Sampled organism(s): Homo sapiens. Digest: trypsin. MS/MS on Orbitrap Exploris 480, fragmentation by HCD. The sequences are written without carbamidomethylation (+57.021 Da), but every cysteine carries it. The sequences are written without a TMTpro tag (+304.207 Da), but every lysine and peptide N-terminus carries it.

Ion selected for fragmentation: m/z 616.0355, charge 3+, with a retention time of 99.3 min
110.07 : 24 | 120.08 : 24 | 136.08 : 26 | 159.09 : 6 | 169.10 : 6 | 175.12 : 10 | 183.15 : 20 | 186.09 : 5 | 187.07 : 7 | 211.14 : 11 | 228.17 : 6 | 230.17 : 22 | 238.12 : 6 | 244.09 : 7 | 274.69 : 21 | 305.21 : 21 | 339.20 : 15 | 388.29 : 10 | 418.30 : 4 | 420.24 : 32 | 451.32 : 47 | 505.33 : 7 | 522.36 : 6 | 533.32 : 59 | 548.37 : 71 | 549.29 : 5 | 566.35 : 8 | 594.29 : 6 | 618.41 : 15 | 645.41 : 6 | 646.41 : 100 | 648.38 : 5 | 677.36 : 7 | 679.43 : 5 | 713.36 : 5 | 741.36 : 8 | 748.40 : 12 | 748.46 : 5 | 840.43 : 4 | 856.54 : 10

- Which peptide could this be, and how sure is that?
  #1 DLIPLQGGEAPK, 99%

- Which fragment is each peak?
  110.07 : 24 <?> | 120.08 : 24 <?> | 136.08 : 26 <?> | 159.09 : 6 <?> | 169.10 : 6 <internal AP> | 175.12 : 10 <?> | 183.15 : 20 <internal IP-CO> | 186.09 : 5 <internal QG> | 187.07 : 7 <internal GE> | 211.14 : 11 <internal IP> | 228.17 : 6 <?> | 230.17 : 22 <?> | 238.12 : 6 <?> | 244.09 : 7 <internal GGE> | 274.69 : 21 <y2 2+> | 305.21 : 21 <tag ion> | 339.20 : 15 <internal PLQ> | 388.29 : 10 <?> | 418.30 : 4 <?> | 420.24 : 32 <b1> | 451.32 : 47 <y1> | 505.33 : 7 <a2> | 522.36 : 6 <?> | 533.32 : 59 <b2> | 548.37 : 71 <y2> | 549.29 : 5 <?> | 566.35 : 8 <?> | 594.29 : 6 <?> | 618.41 : 15 <a3> | 645.41 : 6 <?> | 646.41 : 100 <b3> | 648.38 : 5 <y10-H2O 2+> | 677.36 : 7 <?> | 679.43 : 5 <?> | 713.36 : 5 <?> | 741.36 : 8 <?> | 748.40 : 12 <?> | 748.46 : 5 <?> | 840.43 : 4 <?> | 856.54 : 10 <b5>